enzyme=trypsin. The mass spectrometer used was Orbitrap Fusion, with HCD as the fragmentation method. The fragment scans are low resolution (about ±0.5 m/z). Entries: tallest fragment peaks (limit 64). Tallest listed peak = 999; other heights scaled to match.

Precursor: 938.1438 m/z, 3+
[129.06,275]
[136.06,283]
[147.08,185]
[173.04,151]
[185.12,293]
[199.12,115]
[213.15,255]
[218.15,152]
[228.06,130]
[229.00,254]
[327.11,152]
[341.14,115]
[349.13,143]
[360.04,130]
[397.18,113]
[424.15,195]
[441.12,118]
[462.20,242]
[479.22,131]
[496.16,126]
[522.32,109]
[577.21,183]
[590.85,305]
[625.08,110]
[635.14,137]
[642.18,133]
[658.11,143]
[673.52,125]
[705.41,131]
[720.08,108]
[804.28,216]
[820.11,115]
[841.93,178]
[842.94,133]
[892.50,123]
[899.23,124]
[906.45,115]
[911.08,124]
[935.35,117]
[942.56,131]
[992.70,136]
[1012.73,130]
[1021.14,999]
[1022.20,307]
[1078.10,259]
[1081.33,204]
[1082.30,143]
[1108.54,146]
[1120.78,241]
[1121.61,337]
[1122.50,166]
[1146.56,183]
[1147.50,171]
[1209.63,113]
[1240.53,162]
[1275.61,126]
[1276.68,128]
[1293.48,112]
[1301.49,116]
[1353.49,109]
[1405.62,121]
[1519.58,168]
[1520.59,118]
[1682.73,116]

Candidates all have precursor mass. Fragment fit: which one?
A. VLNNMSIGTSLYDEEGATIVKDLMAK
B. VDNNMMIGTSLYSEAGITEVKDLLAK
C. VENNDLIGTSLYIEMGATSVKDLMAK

A
b and y ions matched to peaks: 19 for A, 3 for B and 10 for C.

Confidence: 99%
Assignments: y1-H2O 129.06, imm. Y 136.06, y1 147.08, a2 185.12, b2 213.15, y2 218.15, b3 327.11, y3 349.13, b4-NH3 424.15, b4 441.12, y4 462.20, y5 577.21, b6-NH3 642.18, y6 705.41, y7 804.28, y15++ 841.93, y18++ 992.70, y19++ 1021.14, y11 1146.56, y12 1275.61, b12 1293.48, b14-H2O or y14 1519.58, y15 1682.73